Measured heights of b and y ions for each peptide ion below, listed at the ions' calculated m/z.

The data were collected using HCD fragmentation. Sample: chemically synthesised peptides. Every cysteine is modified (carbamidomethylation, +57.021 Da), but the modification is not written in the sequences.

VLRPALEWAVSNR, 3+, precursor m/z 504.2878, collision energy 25
159.09 47 immonium W
175.12 6 y1
213.16 2 b2
238.13 9 y4²⁺
273.65 3 y5²⁺
289.16 2 y2
325.72 3 b6²⁺
366.69 20 y6²⁺
369.26 3 b3
376.19 55 y3
390.24 17 b7²⁺
475.26 85 y4
483.28 28 b8²⁺
518.80 25 b9²⁺
537.35 10 b5
546.30 75 y5
568.33 3 b10²⁺
649.85 7 y11²⁺
650.43 30 b6
706.39 7 y12²⁺
732.38 34 y6
779.48 100 b7
861.42 3 y7
965.56 16 b8
1036.59 20 b9

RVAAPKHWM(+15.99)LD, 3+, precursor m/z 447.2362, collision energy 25
134.04 51 y1
247.13 36 y2
327.21 10 b3
380.73 24 b7²⁺
394.16 7 y3
398.25 30 b4
471.73 3 y7²⁺
473.77 40 b8²⁺
547.29 100 b9²⁺
580.24 6 y4
603.83 29 b10²⁺
623.40 7 b6
717.30 7 y5

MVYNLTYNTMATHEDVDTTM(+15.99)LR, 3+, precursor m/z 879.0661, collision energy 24
175.12 13 y1
231.12 54 b2
394.18 14 b3
508.22 18 b4
621.31 18 b5
637.33 9 y5
667.31 6 y11²⁺
702.82 8 y12²⁺
752.36 10 y6
768.35 7 y13²⁺
835.37 6 b14²⁺
875.89 26 y15²⁺
957.42 51 y16²⁺
966.46 11 y8
999.46 7 b8
999.93 16 b17²⁺
1007.95 100 y17²⁺
1064.49 29 y18²⁺
1095.50 6 y9
1121.51 31 y19²⁺
1203.04 49 y20²⁺
1232.56 10 y10
1252.58 5 y21²⁺
1404.64 6 y12

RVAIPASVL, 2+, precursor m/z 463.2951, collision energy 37
132.10 21 y1
231.17 11 y2
256.18 2 b2
269.18 8 b5²⁺
304.70 1 b6²⁺
327.21 12 b3
440.30 100 b4
537.35 5 b5
608.39 43 b6
695.42 84 b7
794.49 7 b8

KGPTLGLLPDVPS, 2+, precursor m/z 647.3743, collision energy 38
106.05 1 y1
186.12 1 b2
203.10 100 y2
277.67 1 b6²⁺
283.18 1 b3
302.17 1 y3
334.21 1 b7²⁺
384.22 1 b4
390.75 1 b8²⁺
439.28 1 b9²⁺
497.31 2 b5
514.25 1 y5
554.33 1 b6
627.33 1 y6
667.41 6 b7
780.50 11 b8
877.55 1 b9
992.58 8 b10
1091.65 3 b11

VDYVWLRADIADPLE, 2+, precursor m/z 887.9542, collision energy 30
148.06 5 y1
215.10 8 b2
261.14 21 y2
358.20 100 y3
378.17 30 b3
473.22 15 y4
477.23 7 b4
500.26 1 y9²⁺
544.26 2 y5
559.79 3 b9²⁺
616.33 1 b10²⁺
651.85 1 b11²⁺
657.35 1 y6
663.31 4 b5
709.36 3 b12²⁺
757.89 2 b13²⁺
776.40 2 b6
932.50 7 b7
999.51 8 y9
1003.54 2 b8
1112.59 9 y10
1118.56 26 b9
1231.65 15 b10
1298.67 16 y11
1302.68 23 b11
1397.74 3 y12
1417.71 94 b12
1560.81 1 y13
1627.85 1 b14

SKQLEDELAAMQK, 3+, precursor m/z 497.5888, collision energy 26
147.11 16 y1
274.65 5 y5²⁺
331.19 5 y6²⁺
406.21 19 y3
415.70 9 b7²⁺
457.28 7 b4
477.25 50 y4
548.29 100 y5
586.32 5 b5
661.37 29 y6
701.35 8 b6
830.39 45 b7
905.44 6 y8
943.47 8 b8

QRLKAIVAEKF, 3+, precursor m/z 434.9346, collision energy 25
166.09 56 y1
263.68 5 b4²⁺
285.17 6 b2
294.18 28 y2
297.17 10 y5²⁺
299.20 26 b5²⁺
353.71 8 y6²⁺
355.74 48 b6²⁺
389.23 2 y7²⁺
398.25 5 b3
405.27 18 b7²⁺
423.22 15 y3
440.79 9 b8²⁺
453.28 1 y8²⁺
494.26 80 y4
505.31 20 b9²⁺
509.82 1 y9²⁺
526.35 48 b4
569.36 45 b10²⁺
593.33 100 y5
597.38 45 b5
706.41 14 y6
710.47 14 b6
777.45 7 y7
809.54 7 b7
880.57 5 b8
1009.62 11 b9

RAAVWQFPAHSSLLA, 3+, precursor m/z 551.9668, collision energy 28
203.14 28 y2
292.67 14 b5²⁺
299.18 3 b3
356.70 8 b6²⁺
398.25 29 b4
430.23 2 b7²⁺
514.28 8 b9²⁺
582.81 27 b10²⁺
584.33 21 b5
626.32 31 b11²⁺
669.84 100 b12²⁺
712.39 86 b6
713.88 6 y13²⁺
726.38 98 b13²⁺
782.92 18 b14²⁺
795.44 24 y8
859.46 17 b7
942.50 11 y9
1027.55 12 b9

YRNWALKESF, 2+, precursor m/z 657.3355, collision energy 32
166.09 28 y1
253.12 22 y2
320.17 6 b2
346.17 2 b5²⁺
382.16 3 y3
434.21 6 b3
466.76 2 b7²⁺
510.26 19 y4
531.28 63 b8²⁺
574.80 27 b9²⁺
620.29 9 b4
623.34 5 y5
691.33 58 b5
804.42 100 b6
932.51 54 b7
1061.55 14 b8

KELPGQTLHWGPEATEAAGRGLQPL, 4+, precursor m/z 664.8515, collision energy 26
132.10 7 y1
229.15 87 y2
258.14 1 b2
357.21 2 y3
371.23 7 b3
502.78 3 b9²⁺
549.28 2 b15³⁺
592.30 3 b16³⁺
595.82 3 b10²⁺
624.33 4 b11²⁺
710.70 3 b20³⁺
711.37 1 y20³⁺
729.70 2 b21³⁺
730.37 1 y21³⁺
737.38 8 b13²⁺
740.44 9 y7
767.40 14 b22³⁺
772.90 11 b14²⁺
800.42 1 y23³⁺
810.08 100 b23³⁺
811.48 6 y8
823.42 6 b15²⁺
842.43 2 b24³⁺
843.43 2 y24³⁺
882.52 4 y9
887.94 8 b16²⁺
923.46 5 b17²⁺
1004.55 2 b9
1150.59 3 b22²⁺

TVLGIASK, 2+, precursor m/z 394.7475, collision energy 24
201.12 44 b2
209.64 1 y4²⁺
234.14 6 y2
294.69 3 y6²⁺
305.18 7 y3
314.21 2 b3
344.22 1 y7²⁺
371.23 1 b4
418.27 3 y4
475.29 23 y5
484.31 1 b5
588.37 100 y6
687.44 3 y7